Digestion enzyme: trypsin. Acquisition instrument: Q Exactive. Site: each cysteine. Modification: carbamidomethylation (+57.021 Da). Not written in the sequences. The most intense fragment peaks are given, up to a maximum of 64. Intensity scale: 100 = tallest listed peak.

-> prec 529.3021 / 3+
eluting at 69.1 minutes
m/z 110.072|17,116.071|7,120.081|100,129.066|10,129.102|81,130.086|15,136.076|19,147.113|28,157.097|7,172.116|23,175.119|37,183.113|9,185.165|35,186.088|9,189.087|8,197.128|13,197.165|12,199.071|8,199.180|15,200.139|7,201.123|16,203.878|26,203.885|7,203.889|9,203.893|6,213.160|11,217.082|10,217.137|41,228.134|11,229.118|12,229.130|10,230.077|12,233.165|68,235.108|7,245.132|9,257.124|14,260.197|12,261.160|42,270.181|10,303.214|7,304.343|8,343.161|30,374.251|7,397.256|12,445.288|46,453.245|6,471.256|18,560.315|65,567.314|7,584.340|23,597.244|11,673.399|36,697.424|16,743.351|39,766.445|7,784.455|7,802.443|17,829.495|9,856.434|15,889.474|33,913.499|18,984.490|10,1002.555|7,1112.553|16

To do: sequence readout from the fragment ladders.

The 3+ precursor ion, m/z 529.3021, has neutral mass 1584.884 Da.

Stepping through the y ions from the C-terminus, beginning from water plus a proton (19.018):
y1 175.119: +156.101 = R
y2 303.214: +128.095 = K
y3 374.251: +71.037 = A
y4 445.288: +71.037 = A
y5 560.315: +115.027 = D
y6 673.399: +113.084 = L/I
y7 802.443: +129.044 = E
y8 889.474: +87.031 = S
y9 1002.555: +113.081 = L/I
From the last y ion to the intact peptide (MH+): 583.34 = a gap (residues unknown)

Series: b; read from: N-terminus; start: a proton (1.007):
b ion 471.256: +470.249 = a gap (residues unknown)
b ion 584.340: +113.084 = L/I
b ion 697.424: +113.084 = L/I
b ion 784.455: +87.031 = S
b ion 913.499: +129.044 = E

These singly charged ions give only part of the sequence: <470.249>LLSELDAAKR. Any L could be I.

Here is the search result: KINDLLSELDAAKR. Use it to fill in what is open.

470.249 Da is KIND, whose residues add up to 470.249.
Whole peptide: calculated 1584.884 Da, measured 1584.884.

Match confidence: high
Annotated peaks:
- 175.119: y1
- 303.214: y2
- 374.251: y3
- 445.288: y4
- 560.315: y5
- 673.399: y6
- 802.443: y7
- 889.474: y8
- 1002.555: y9
- 471.256: b4
- 584.340: b5
- 697.424: b6
- 784.455: b7
- 913.499: b8
- 453.245: b4-H2O
- 567.314: b5-NH3
- 766.445: b7-H2O
- 343.161: internal-IND